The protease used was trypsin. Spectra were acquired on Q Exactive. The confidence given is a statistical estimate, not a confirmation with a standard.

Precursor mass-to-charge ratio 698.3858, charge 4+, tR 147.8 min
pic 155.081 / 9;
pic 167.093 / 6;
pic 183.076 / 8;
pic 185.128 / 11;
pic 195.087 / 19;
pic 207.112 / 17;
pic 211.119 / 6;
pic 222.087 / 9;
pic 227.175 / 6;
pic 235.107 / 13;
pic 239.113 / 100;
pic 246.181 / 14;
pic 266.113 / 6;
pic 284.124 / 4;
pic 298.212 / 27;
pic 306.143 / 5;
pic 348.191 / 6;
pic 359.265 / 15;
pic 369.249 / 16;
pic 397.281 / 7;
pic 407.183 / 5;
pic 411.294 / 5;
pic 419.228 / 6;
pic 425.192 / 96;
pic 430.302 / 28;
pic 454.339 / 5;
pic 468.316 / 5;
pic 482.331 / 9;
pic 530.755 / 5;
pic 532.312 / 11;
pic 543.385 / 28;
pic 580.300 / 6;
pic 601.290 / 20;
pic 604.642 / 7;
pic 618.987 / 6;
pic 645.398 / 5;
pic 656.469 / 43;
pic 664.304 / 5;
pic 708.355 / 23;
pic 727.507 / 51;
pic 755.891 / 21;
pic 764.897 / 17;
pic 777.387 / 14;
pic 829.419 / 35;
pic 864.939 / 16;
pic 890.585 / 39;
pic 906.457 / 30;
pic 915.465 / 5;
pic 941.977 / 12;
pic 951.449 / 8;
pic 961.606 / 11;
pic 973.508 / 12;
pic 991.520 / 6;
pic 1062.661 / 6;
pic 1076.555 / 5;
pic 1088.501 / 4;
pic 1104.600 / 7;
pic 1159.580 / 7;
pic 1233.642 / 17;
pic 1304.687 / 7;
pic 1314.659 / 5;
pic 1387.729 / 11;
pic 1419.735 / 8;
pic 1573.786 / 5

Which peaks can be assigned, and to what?
246.181 (y2), 359.265 (y3), 430.302 (y4), 543.385 (y5), 656.469 (y6), 727.507 (y7), 961.606 (y9), 1062.661 (y10), 239.113 (b2), 425.192 (b3), 601.290 (b10 2+), 1314.659 (b11), 764.897 (b13 2+), 829.419 (b14 2+), 864.939 (b15 2+), 915.465 (b16 2+), 407.183 (b3-H2O), 755.891 (b13-H2O 2+), 906.457 (b16-H2O 2+), 941.977 (b17-H2O 2+), 211.119 (a2), 185.128 (int(AL)), 207.112 (int(AY-CO)), 227.175 (int(LL)), 235.107 (int(AY)), 298.212 (int(ALL)), 306.143 (int(AYA)), 348.191 (int(YAL)), 369.249 (int(ALLA)), 397.281 (int(LALV)), 411.294 (int(LLAL)), 419.228 (int(AYAL)), 664.304 (int(PVSENH))

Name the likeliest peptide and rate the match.
THWPVSENHLLTLEATAYALLALVK
Match confidence: 99%
Could also be: none

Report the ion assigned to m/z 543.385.
m/z 543.385 is assigned as y5, that is, the last 5 residues (LALVK), charge 1+.

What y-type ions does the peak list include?
y2, y3, y4, y5, y6, y7, y9 and y10.

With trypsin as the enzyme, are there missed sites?
None were missed.

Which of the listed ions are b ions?
b2, b3, b10, b11, b13, b14, b15 and b16.